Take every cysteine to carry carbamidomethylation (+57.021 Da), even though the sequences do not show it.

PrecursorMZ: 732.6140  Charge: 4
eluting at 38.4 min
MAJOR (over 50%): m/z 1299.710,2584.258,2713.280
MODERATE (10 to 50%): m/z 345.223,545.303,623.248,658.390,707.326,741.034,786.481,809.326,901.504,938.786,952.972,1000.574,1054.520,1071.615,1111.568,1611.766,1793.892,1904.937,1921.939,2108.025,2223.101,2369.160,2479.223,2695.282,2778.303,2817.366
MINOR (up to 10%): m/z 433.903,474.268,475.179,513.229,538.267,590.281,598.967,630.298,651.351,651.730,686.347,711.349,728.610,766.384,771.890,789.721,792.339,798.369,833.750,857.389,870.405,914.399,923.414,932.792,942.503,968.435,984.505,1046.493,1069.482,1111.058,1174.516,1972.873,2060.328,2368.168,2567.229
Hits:
1) ITESEFLWQHNQDPMAVDKLAEGIR | 99%
Modified residues: none
Theoretical neutral mass: 2926.4283 Da
Mass error: -0.5 ppm
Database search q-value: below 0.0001
Protein match: Transaldolase B (talB, P0A871)
Residues: 276-300
Taxon: Escherichia coli
Observed mass: 2926.427 Da
Order not shown by the fragments: S4-E5, H10-N11, Q12-D13, P14-M15, G23-R25
Marked peaks:
345.223 y3
433.903 y12+++
474.268 y4
545.303 y5
658.390 y6
707.326 b6
741.034 y19+++
771.890 y14++
786.481 y7
901.504 y8
938.786 y24+++
952.972 y17-NH3++
1000.574 y9
1054.520 y18++
1071.615 y10
1111.058 y19++
1111.568 y19++ isotope
1299.710 y12
1793.892 y16
1904.937 y17-NH3
1921.939 y17
2108.025 y18
2368.168 y20
2369.160 y20 isotope
2479.223 y21-H2O
2567.229 y22-NH3
2584.258 y22
2695.282 y23-H2O
2713.280 y23

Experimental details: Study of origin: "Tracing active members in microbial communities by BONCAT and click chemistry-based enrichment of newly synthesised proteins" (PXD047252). The study's record names Saccharomyces cerevisiae and Escherichia coli str. K-12 substr. W3110. Sample conditions: extract: newly synthesised protein eluate (amino acid-blocked streptavidin beads). Digestion was done with trypsin. For these measurements the instrument was Bruker Daltonics timsTOF series.